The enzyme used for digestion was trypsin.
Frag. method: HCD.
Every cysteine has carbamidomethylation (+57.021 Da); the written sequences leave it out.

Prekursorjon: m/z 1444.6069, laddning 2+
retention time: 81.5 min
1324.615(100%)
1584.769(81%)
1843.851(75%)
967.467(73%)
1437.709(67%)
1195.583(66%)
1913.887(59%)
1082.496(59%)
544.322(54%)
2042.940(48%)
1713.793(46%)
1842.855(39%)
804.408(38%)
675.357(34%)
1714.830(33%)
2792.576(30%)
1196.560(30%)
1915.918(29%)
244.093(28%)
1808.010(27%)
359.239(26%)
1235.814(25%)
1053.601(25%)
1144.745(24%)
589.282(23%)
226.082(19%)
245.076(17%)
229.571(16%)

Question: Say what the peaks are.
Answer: 359.239 is y3 +AIR; 544.322 is y5 +GQ; 675.357 is y6 +M; 804.408 is y7 +E; 967.467 is y8 +Y; 1082.496 is y9 +D; 1195.583 is y10 +L; 1324.615 is y11 +E; 1437.709 is y12 +L; 1584.769 is y13 +F; 1713.793 is y14 +E; 1842.855 is y15 +E; 1913.887 is y16 +A; 244.093 is b2 +NE; 226.082 is b2-H2O; 245.076 is internal ED; 1843.851 is y15 13C

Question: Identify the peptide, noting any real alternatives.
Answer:
#1 NEDEDDEQAEEFLELDYEMGQAIR, 98%

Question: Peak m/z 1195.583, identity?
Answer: m/z 1195.583 is assigned as y10, that is, the last 10 residues (LDYEMGQAIR), charge 1+.

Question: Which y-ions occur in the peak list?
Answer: y3, y5, y6, y7, y8, y9, y10, y11, y12, y13, y14, y15 and y16.

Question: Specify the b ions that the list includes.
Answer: b2.

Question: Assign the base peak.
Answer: m/z 1324.615 represents y11, namely the last 11 residues (ELDYEMGQAIR), charge 1+.